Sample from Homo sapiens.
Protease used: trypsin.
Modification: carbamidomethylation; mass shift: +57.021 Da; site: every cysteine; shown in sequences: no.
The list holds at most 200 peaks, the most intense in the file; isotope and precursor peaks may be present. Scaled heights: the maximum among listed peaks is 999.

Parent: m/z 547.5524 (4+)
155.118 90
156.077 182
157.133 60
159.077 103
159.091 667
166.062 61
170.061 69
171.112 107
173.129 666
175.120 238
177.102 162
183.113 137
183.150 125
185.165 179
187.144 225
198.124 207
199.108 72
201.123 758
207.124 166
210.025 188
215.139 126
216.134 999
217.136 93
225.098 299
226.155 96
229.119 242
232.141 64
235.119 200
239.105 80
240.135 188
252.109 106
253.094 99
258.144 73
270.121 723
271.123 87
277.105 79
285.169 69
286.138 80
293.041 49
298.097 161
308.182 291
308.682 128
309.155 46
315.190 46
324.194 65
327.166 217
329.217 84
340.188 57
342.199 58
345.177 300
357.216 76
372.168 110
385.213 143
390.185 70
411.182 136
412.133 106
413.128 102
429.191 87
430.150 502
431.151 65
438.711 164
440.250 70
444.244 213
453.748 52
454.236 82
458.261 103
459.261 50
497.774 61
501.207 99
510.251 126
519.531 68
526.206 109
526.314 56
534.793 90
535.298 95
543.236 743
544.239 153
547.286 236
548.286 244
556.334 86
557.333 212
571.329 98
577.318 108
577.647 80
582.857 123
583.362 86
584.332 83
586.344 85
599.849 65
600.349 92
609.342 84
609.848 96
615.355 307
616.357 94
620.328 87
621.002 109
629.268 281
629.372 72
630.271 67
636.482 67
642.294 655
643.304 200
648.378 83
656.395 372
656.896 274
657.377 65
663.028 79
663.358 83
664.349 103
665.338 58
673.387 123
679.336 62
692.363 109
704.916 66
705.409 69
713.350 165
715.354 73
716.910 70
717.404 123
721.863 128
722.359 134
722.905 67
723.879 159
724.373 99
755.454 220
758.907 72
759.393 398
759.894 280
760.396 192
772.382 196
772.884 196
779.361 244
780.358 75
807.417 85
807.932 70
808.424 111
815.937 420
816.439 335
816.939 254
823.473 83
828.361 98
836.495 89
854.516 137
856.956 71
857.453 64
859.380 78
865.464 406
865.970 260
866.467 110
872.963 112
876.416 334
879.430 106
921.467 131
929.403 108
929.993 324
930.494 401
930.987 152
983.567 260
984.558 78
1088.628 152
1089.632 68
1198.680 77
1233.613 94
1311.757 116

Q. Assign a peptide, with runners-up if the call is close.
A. ISKEVLAGRPLFPHVLCHN, firm, 99%

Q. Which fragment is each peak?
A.
* 173.129 = a2+
* 183.113 = b2-H2O+
* 198.124 = SK-H2O internal
* 201.123 = b2+
* 207.124 = PH-CO internal
* 216.134 = SK internal
* 217.136 = SK internal iso1
* 229.119 = EV internal
* 235.119 = PH internal
* 240.135 = KE-H2O internal
* 252.109 = y2-H2O+
* 253.094 = y2-NH3+
* 258.144 = KE internal
* 270.121 = y2+
* 271.123 = y2+ iso1
* 285.169 = AGR internal
* 298.097 = CH internal
* 327.166 = SKE-H2O internal
* 329.217 = b3+
* 345.177 = SKE internal
* 357.216 = KEV internal
* 390.185 = y6++
* 411.182 = LCH internal
* 413.128 = y3-NH3+
* 430.150 = y3+
* 431.151 = y3+ iso1
* 438.711 = y7++
* 440.250 = b4-H2O+
* 444.244 = SKEV internal
* 458.261 = b4+
* 459.261 = b4+ iso1
* 510.251 = HVLC internal
* 526.206 = y4-NH3+
* 526.314 = b10++
* 543.236 = y4+
* 544.239 = y4+ iso1
* 557.333 = b5+
* 577.318 = y15+++
* 582.857 = b11++
* 583.362 = b11++ iso1
* 620.328 = y16+++
* 642.294 = y5+
* 656.395 = b12++
* 656.896 = b12++ iso1
* 663.028 = y17+++
* 663.358 = y17+++ iso1
* 704.916 = b13++
* 715.354 = y12-NH3++
* 723.879 = y12++
* 759.393 = y13++
* 759.894 = y13++ iso1
* 760.396 = y13++ iso2
* 779.361 = y6+
* 780.358 = y6+ iso1
* 807.417 = y14-NH3++
* 815.937 = y14++
* 816.439 = y14++ iso1
* 816.939 = y14++ iso2
* 856.956 = y15-NH3++
* 857.453 = y15-NH3++ iso1
* 859.380 = y7-NH3+
* 865.464 = y15++
* 865.970 = y15++ iso1
* 866.467 = y15++ iso2
* 876.416 = y7+
* 921.467 = y16-NH3++
* 929.993 = y16++
* 930.494 = y16++ iso1
* 930.987 = y16++ iso2
* 1233.613 = y10+

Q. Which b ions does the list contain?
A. b2, b3, b4, b5, b10, b11, b12 and b13.

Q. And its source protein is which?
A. Heterogeneous nuclear ribonucleoprotein U (HNRNPU, Q00839), residues 434 to 452.

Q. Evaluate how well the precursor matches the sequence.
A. That is an error of +1.0 ppm, since the calculated m/z is 547.5518.